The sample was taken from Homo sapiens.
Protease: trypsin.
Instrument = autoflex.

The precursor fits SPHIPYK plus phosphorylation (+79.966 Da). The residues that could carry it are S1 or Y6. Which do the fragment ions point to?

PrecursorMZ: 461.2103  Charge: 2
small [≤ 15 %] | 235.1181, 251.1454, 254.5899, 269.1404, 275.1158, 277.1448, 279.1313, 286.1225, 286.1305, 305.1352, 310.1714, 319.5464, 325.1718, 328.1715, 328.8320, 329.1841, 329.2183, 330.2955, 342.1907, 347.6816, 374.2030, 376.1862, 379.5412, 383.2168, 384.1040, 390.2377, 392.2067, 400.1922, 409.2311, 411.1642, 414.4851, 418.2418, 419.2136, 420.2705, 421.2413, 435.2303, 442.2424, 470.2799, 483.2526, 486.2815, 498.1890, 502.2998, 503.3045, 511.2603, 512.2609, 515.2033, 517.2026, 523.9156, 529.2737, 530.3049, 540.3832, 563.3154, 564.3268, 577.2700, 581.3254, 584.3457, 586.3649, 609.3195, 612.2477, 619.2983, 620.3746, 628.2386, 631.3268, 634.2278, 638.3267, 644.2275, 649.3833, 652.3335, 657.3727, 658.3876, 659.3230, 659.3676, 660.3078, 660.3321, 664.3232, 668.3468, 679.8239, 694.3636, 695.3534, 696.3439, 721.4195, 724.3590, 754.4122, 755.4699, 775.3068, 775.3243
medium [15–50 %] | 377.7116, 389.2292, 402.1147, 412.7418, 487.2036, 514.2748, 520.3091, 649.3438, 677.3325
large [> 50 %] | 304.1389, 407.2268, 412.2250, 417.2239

On the basis of b3 at 402.1147, y3 at 407.2268 and y4 at 520.3091, the site that fits is S1, not Y6. The location is S1: S(ph)PHIPYK.

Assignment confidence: 99%
Ions assigned: int. PH 235.1181 | b3-H3PO4 304.1389 | y2 310.1714 | y5++ 329.1841 | int. IPY 374.2030 | y6++ 377.7116 | b3-H2O 384.1040 | b3 402.1147 | y3 407.2268 | p-H3PO4++ 412.2250 | b4-H3PO4 417.2239 | a4 487.2036 | y4-H2O 502.2998 | int. HIPY 511.2603 | b5-H3PO4 514.2748 | b4 515.2033 | y4 520.3091 | b5 612.2477 | y5 657.3727 | b6-H3PO4 677.3325 | y6 754.4122 | b6 775.3243